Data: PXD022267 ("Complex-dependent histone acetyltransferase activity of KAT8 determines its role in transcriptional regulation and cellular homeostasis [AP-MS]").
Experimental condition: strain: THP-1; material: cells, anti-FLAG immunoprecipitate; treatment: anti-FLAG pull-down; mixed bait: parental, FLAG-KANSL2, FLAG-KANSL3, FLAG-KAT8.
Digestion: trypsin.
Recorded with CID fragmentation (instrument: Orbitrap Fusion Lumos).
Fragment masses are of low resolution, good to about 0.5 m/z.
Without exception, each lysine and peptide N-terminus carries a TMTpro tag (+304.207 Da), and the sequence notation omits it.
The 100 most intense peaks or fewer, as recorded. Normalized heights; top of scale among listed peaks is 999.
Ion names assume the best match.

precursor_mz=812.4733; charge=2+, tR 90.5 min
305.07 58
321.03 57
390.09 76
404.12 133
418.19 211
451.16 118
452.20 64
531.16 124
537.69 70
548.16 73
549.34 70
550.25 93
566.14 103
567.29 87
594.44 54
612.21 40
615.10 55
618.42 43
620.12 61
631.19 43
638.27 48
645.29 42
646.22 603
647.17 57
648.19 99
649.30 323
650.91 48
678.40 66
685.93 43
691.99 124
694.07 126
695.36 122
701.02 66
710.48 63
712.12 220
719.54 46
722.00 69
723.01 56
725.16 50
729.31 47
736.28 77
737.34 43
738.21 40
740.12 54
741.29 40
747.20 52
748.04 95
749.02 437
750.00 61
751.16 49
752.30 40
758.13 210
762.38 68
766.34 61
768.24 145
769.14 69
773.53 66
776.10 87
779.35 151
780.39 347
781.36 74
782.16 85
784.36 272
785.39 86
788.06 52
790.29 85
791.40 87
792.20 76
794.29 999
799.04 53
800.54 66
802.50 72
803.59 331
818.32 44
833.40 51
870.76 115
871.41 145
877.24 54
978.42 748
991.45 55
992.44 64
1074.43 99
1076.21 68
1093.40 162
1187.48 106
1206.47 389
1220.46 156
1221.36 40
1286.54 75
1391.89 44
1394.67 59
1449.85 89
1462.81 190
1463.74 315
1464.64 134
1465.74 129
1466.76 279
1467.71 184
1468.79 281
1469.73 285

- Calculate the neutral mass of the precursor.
  Applying (m/z − 1.00728) × 2 yields 1622.932 Da.

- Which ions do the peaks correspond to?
  321.03 = y2-NH3; 390.09 = a1; 404.12 = y6^2; 418.19 = b1; 531.16 = b2; 550.25 = y4; 618.42 = a3; 646.22 = b3; 647.17 = b3 iso1; 678.40 = y5; 729.31 = b4-H2O; 747.20 = b4; 803.59 = p-H2O^2; 818.32 = b5; 978.42 = y8; 1074.43 = b7; 1093.40 = y9; 1187.48 = b8; 1206.47 = y10; 1286.54 = b9

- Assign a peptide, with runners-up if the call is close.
  LLDTAQQIVYR (confidence 99%)

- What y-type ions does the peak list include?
  y4, y5, y6, y8, y9 and y10.

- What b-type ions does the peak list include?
  b1, b2, b3, b4, b5, b7, b8 and b9.

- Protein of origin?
  Zinc finger protein 10 (ZNF10, P21506), residues 30 to 40.